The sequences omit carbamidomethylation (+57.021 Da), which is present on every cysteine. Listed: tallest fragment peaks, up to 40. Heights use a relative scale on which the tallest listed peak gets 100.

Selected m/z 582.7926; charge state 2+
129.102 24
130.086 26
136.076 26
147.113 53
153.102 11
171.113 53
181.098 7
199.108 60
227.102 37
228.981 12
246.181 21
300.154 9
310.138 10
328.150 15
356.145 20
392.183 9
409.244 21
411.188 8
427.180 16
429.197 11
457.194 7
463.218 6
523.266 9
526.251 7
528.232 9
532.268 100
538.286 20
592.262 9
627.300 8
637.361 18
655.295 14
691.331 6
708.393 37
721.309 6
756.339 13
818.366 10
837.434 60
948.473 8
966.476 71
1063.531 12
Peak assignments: {"147.113": "y1 +K", "246.181": "y2 +V", "409.244": "y3 +Y", "538.286": "y4 +E", "637.361": "y5 +V", "708.393": "y6 +A", "837.434": "y7 +E", "966.476": "y8 +E", "1063.531": "y9 +P", "532.268": "y9++", "199.108": "b2 +TP", "328.150": "b3 +E", "457.194": "b4 +E", "528.232": "b5 +A", "627.300": "b6 +V", "756.339": "b7 +E", "129.102": "y1-H2O", "130.086": "y1-NH3", "948.473": "y8-H2O", "523.266": "y9-H2O++", "181.098": "b2-H2O", "310.138": "b3-H2O", "171.113": "a2", "300.154": "a3", "429.197": "a4", "227.102": "int(PE)", "356.145": "int(PEE)", "392.183": "int(VEY)", "427.180": "int(PEEA)", "463.218": "int(AVEY)", "526.251": "int(PEEAV)", "655.295": "int(PEEAVE)", "136.076": "immonium Y"}
Putative peptide: TPEEAVEYVK, 99%
Formula: C52H81N11O19 | Monoisotopic mass: 1163.5710 Da | Precursor error: -0.3 ppm | Explained intensity: 93% | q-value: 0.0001 | Order taken from the database: none

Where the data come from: Experimental condition: organism: Metallosphaera javensis; material: whole cells; treatment: none (host monoculture). The peptides come from proteins digested with trypsin. Precursors were fragmented using HCD; instrument: Orbitrap Exploris 480.